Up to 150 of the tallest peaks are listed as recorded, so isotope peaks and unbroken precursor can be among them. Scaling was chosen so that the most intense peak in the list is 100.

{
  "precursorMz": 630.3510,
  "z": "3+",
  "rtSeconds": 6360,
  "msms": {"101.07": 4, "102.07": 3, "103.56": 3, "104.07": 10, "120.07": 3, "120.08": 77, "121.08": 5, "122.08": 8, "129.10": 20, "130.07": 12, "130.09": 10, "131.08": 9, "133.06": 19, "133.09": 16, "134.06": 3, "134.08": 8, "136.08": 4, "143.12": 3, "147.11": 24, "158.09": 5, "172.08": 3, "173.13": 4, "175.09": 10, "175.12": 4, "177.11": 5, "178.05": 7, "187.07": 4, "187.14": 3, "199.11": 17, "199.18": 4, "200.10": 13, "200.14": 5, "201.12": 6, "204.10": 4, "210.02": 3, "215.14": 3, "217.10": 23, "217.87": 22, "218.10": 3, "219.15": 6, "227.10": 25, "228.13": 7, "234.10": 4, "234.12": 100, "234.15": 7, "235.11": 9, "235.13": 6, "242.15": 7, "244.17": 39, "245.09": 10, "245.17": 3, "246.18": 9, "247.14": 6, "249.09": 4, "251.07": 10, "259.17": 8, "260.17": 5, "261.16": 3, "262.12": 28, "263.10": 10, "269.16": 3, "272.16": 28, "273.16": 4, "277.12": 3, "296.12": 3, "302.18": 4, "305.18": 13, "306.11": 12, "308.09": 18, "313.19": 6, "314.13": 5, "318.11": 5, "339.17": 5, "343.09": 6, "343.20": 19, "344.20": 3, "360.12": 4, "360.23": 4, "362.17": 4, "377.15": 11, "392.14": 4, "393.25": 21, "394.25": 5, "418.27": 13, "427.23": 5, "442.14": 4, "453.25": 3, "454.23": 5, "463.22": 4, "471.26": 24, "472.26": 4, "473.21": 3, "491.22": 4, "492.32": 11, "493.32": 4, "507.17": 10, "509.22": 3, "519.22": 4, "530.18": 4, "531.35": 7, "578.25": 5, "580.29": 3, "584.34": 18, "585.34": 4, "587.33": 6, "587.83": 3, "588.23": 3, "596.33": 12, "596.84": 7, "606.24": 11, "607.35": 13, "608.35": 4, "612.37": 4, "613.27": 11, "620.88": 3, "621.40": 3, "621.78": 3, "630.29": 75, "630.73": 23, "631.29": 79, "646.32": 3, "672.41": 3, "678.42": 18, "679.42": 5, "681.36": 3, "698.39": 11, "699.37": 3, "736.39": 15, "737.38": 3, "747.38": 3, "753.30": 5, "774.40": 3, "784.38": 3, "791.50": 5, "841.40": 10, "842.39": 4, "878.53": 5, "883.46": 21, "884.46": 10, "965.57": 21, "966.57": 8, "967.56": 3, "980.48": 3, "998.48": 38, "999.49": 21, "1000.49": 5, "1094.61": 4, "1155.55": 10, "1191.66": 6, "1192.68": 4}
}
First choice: (cam)-TLAQLNPESSLFIIASK (prob. 0.65); alternatively anything else (prob. 0.35)
Annotated peaks: 101.07 (Imm-Q), 120.08 (Imm-F), 121.08 (Imm-F 13C), 129.10 (y1-H2O), 130.09 (y1-NH3), 131.08 (a1), 147.11 (y1), 201.12 (y4-NH3++), 234.15 (y2), 244.17 (a2), 245.17 (a2 13C), 272.16 (b2), 273.16 (b2 13C), 296.12 (int(PES-H2O)), 305.18 (y3), 313.19 (int(LAQ)), 314.13 (int(PES)), 343.20 (b3), 344.20 (b3 13C), 418.27 (y4), 427.23 (int(AQLN)), 453.25 (b4-H2O), 454.23 (b4-NH3), 471.26 (b4), 472.26 (b4 13C), 531.35 (y5), 584.34 (b5), 585.34 (b5 13C), 587.33 (y11-H2O++), 587.83 (y11-H2O++ 13C), 596.33 (y11++), 596.84 (y11++ 13C), 678.42 (y6), 679.42 (y6 13C), 681.36 (b6-NH3), 698.39 (b6), 791.50 (y7), 878.53 (y8), 965.57 (y9), 1094.61 (y10), 1191.66 (y11)

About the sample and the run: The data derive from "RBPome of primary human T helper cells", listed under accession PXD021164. organism=Homo sapiens. Experimental condition: material: CD4+ T helper cells (TH0 culture); treatment: no UV crosslinking; extract: oligo-dT RNA interactome capture eluate, RNase treated. The protease here was trypsin. Spectra were acquired by HCD fragmentation; the instrument was Q Exactive HF.